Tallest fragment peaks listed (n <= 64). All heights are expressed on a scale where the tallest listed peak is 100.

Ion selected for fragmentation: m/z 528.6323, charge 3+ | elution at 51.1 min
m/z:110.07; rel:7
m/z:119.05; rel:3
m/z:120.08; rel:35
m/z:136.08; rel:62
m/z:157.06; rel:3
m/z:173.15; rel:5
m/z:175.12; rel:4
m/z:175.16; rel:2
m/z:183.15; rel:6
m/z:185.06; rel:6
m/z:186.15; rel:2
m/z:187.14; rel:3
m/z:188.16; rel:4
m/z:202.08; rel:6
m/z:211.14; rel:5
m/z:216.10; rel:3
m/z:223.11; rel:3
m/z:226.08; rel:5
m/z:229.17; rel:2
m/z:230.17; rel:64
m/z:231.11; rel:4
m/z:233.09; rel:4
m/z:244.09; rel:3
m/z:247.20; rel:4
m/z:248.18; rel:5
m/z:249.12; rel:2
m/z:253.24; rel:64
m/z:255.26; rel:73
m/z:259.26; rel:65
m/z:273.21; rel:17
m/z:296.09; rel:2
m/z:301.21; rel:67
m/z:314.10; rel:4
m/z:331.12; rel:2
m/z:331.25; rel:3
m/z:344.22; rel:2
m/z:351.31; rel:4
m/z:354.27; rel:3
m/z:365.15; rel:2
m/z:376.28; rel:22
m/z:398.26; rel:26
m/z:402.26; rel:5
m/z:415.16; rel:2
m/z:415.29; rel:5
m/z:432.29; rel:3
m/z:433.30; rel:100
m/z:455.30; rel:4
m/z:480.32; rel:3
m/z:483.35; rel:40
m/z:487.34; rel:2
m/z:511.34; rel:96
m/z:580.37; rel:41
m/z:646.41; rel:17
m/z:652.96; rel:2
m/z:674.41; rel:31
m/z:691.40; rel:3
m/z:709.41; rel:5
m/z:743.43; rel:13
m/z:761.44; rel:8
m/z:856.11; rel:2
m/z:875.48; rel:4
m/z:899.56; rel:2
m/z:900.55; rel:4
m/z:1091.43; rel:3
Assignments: y1 +K[+229.1629] at 376.28 | y2 +G at 433.30 | y3 +F at 580.37 | y4 +E at 709.41 | b1 +[+229.1629]-A at 301.21 | b2 +P at 398.26 | b3 +I at 511.34 | b4 +Y at 674.41 | b5 +S at 761.44 | b6 +N at 875.48 | y2-H2O at 415.29 | y4-H2O at 691.40 | b5-H2O at 743.43 | a1 at 273.21 | a3 at 483.35 | a4 at 646.41 | internal PI-CO at 183.15 | internal SN at 202.08 | internal PI at 211.14 | internal NE-CO at 216.10 | internal NE-H2O at 226.08 | internal NE at 244.09 | internal SNE at 331.12 | internal YSN at 365.15 | immonium F at 120.08 | immonium Y at 136.08 | whole tag at 230.17
Putative peptide: [+229.1629]-APIYSNEFGK[+229.1629]
P(correct): 0.99
PTMs: a TMT 6/10/11-plex tag on the N-terminus and a TMT 6/10/11-plex tag on K10; Formula: C68[13C]8H116N14[15N]2O20; Calculated monoisotopic mass: 1582.8761 Da; Bonds covered: 9 of 9; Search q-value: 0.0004; Order not shown by the fragments: none

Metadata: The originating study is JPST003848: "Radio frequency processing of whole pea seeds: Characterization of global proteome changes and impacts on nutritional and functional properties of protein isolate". The sample originates from Lathyrus oleraceus subsp. oleraceus. Experimental condition: material: seed protein isolate. Protease used: trypsin. The measurements were made on Q Exactive.